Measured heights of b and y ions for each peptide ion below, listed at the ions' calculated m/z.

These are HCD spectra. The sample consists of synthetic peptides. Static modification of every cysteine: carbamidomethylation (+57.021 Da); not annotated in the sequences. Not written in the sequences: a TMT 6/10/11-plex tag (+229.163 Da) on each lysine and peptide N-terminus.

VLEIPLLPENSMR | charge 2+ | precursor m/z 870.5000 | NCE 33
175.119: 0.170 = y1
306.159: 0.020 = y2
329.239: 0.450 = b1
393.191: 0.020 = y3
442.323: 0.230 = b2
507.234: 0.150 = y4
571.365: 0.990 = b3
684.449: 0.520 = b4
733.330: 0.190 = y6
781.502: 0.020 = b5
846.414: 0.060 = y7
894.586: 0.180 = b6
1007.670: 0.170 = b7
1056.551: 1.000 = y9
1169.635: 0.280 = y10
1298.677: 0.190 = y11
1411.761: 0.350 = y12

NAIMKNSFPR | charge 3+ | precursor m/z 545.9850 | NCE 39
175.119: 0.531 = y1
272.172: 0.344 = y2
344.213: 0.375 = b1
415.250: 0.594 = b2
419.240: 0.094 = y3
489.290: 0.094 = y6(2+)
506.272: 0.125 = y4
508.820: 0.438 = b5(2+)
528.334: 0.406 = b3
554.810: 0.188 = y7(2+)
565.841: 0.469 = b6(2+)
609.357: 1.000 = b7(2+)
611.352: 0.188 = y8(2+)
620.315: 0.125 = y5
646.871: 0.312 = y9(2+)
659.375: 0.125 = b4
682.892: 0.469 = b8(2+)
731.418: 0.344 = b9(2+)
977.573: 0.031 = y6
1108.614: 0.062 = y7

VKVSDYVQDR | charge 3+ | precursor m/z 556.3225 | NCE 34
175.119: 0.630 = y1
329.239: 0.070 = b1
343.752: 0.110 = b2(2+)
393.286: 0.100 = b3(2+)
418.204: 0.040 = y3
436.802: 0.060 = b4(2+)
494.316: 1.000 = b5(2+)
517.273: 0.040 = y4
575.847: 0.470 = b6(2+)
625.381: 0.310 = b7(2+)
669.864: 0.180 = y9(2+)
680.336: 0.390 = y5
689.411: 0.150 = b8(2+)
746.924: 0.710 = b9(2+)
795.363: 0.040 = y6
882.395: 0.070 = y7
981.464: 0.040 = y8

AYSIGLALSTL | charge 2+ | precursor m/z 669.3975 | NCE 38
132.102: 0.050 = y1
233.150: 0.170 = y2
301.207: 0.060 = b1
320.182: 0.020 = y3
464.271: 0.090 = b2
551.303: 0.200 = b3
664.387: 0.140 = b4
721.408: 1.000 = b5
834.492: 0.570 = b6
905.529: 0.650 = b7
1018.613: 0.090 = b8
1105.646: 0.020 = b9

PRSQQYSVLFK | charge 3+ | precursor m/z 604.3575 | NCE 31
262.176: 0.030 = y2(2+)
285.682: 0.040 = b3(2+)
318.718: 0.050 = y3(2+)
349.711: 0.070 = b4(2+)
376.276: 0.500 = y1
413.740: 0.240 = b5(2+)
495.272: 0.330 = b6(2+)
523.344: 1.000 = y2
538.788: 0.740 = b7(2+)
570.356: 0.020 = b3
588.322: 0.660 = b8(2+)
636.428: 0.740 = y3
644.864: 0.510 = b9(2+)
698.415: 0.050 = b4
718.398: 0.130 = b10(2+)
735.497: 0.250 = y4
822.529: 0.290 = y5
826.473: 0.100 = b5
985.592: 0.080 = y6
989.537: 0.060 = b6
1076.569: 0.120 = b7
1175.637: 0.130 = b8
1288.721: 0.060 = b9

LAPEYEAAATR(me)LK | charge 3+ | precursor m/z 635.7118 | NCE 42
343.254: 1.000 = b1
376.276: 0.460 = y1
380.766: 0.030 = y4(2+)
414.291: 0.810 = b2
416.284: 0.030 = y5(2+)
451.803: 0.030 = y6(2+)
487.321: 0.210 = y7(2+)
489.360: 0.410 = y2
511.344: 0.020 = b3
551.843: 0.030 = y8(2+)
633.374: 0.140 = y9(2+)
640.387: 0.470 = b4
697.896: 0.050 = y10(2+)
708.888: 0.020 = b11(2+)
746.422: 0.550 = y11(2+)
781.941: 0.280 = y12(2+)
803.450: 0.170 = b5
831.561: 0.040 = y5
902.598: 0.050 = y6
932.493: 0.120 = b6
973.636: 0.080 = y7
1003.530: 0.060 = b7
1074.567: 0.040 = b8
1102.678: 0.060 = y8
1145.604: 0.020 = b9
1265.741: 0.060 = y9
1394.784: 0.040 = y10
1491.837: 0.070 = y11
1562.874: 0.020 = y12

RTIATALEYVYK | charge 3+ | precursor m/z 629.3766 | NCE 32
270.173: 0.020 = y2(2+)
319.707: 0.020 = y3(2+)
376.276: 0.250 = y1
386.748: 0.040 = b5(2+)
401.239: 0.020 = y4(2+)
422.266: 0.170 = b6(2+)
478.808: 0.250 = b7(2+)
539.339: 0.940 = y2
543.329: 1.000 = b8(2+)
624.861: 0.740 = b9(2+)
638.407: 0.380 = y3
674.395: 0.340 = b10(2+)
755.927: 0.030 = b11(2+)
772.488: 0.020 = b5
801.471: 0.240 = y4
843.525: 0.080 = b6
930.513: 0.110 = y5
956.609: 0.050 = b7
1043.597: 0.010 = y6
1085.652: 0.140 = b8
1248.715: 0.050 = b9

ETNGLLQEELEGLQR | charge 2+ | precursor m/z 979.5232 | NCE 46
175.119: 0.820 = y1
303.178: 0.130 = y2
359.213: 0.780 = b1
416.262: 0.050 = y3
460.260: 0.260 = b2
473.283: 0.650 = y4
487.251: 0.030 = y8(2+)
574.303: 0.400 = b3
602.326: 0.080 = y5
631.325: 1.000 = b4
715.410: 0.230 = y6
744.409: 0.880 = b5
844.452: 0.120 = y7
857.493: 0.360 = b6
973.495: 0.060 = y8
985.552: 0.130 = b7
1101.553: 0.040 = y9
1114.594: 0.060 = b8
1214.638: 0.040 = y10
1243.637: 0.040 = b9
1327.722: 0.010 = y11
1384.743: 0.030 = y12
1498.786: 0.010 = y13
1599.834: 0.010 = y14

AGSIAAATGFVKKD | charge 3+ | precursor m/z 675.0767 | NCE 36
120.081: 0.255 = immonium F
301.207: 0.726 = b1
358.229: 0.235 = b2
424.784: 0.137 = y3(2+)
445.261: 0.667 = b3
474.318: 0.314 = y4(2+)
491.303: 0.530 = y2
547.852: 0.373 = y5(2+)
558.345: 0.843 = b4
576.363: 0.608 = y6(2+)
626.887: 0.471 = y7(2+)
629.382: 1.000 = b5
662.405: 0.608 = y8(2+)
697.924: 0.490 = y9(2+)
700.419: 0.961 = b6
733.443: 0.706 = y10(2+)
766.964: 0.687 = b12(2+)
771.456: 0.648 = b7
789.985: 0.294 = y11(2+)
848.561: 0.648 = y3
862.011: 0.706 = y13(2+)
872.504: 0.235 = b8
929.525: 0.353 = b9
947.629: 0.373 = y4
1076.594: 0.196 = b10
1151.719: 0.412 = y6
1252.767: 0.412 = y7
1323.804: 0.255 = y8
1394.841: 0.216 = y9

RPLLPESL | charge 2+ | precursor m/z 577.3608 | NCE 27
132.102: 0.080 = y1
219.134: 0.340 = y2
355.250: 0.310 = b4(2+)
386.271: 0.170 = b1
403.776: 0.170 = b5(2+)
445.229: 0.660 = y4
468.297: 1.000 = b6(2+)
511.813: 0.790 = b7(2+)
558.313: 0.100 = y5
596.408: 0.050 = b3
709.492: 0.480 = b4
768.450: 0.090 = y7
935.588: 0.220 = b6

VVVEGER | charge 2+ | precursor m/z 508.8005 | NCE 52
175.119: 1.000 = y1
304.162: 0.060 = y2
329.239: 0.750 = b1
361.183: 0.310 = y3
428.307: 0.760 = b2
490.226: 0.060 = y4
527.375: 0.210 = b3
589.294: 0.050 = y5
656.418: 0.070 = b4
688.362: 0.060 = y6